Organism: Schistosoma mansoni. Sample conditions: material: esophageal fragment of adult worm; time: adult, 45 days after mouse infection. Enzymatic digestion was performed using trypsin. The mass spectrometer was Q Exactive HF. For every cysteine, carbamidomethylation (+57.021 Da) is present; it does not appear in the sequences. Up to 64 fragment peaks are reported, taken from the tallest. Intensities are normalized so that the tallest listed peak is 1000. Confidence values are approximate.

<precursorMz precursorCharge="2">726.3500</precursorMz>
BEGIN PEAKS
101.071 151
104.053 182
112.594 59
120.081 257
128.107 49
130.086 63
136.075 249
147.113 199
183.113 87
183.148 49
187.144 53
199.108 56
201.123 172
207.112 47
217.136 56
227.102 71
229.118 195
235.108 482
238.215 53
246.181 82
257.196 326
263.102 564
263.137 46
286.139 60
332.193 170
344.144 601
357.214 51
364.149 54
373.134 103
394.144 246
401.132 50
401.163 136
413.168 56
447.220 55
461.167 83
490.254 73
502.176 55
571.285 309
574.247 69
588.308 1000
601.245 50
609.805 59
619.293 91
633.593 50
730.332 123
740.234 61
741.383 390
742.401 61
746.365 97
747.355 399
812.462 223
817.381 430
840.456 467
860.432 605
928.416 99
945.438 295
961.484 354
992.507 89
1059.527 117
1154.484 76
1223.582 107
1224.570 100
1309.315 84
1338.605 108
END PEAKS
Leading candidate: IDDFTIQEDQ(deam)VK - probable, 95%
Chemical formula: C63H98N14O25
Error: +1.9 ppm
Explained intensity: 35%
Cleavages seen: 10 of 11
Residues the ladder does not order: D9-Q10
Assigned peaks: [(101.071, "imm(Q)"), (120.081, "imm(F)"), (130.086, "y1-17"), (147.113, "y1"), (201.123, "a2"), (229.118, "b2"), (246.181, "y2"), (344.144, "b3"), (357.214, "y3-18"), (364.149, "internal DFT"), (373.134, "internal QED"), (490.254, "y4"), (502.176, "internal QEDQ(deam)"), (574.247, "b5-18"), (619.293, "y5"), (730.332, "y6-17"), (747.355, "y6"), (860.432, "y7"), (961.484, "y8"), (1223.582, "y10"), (1338.605, "y11")]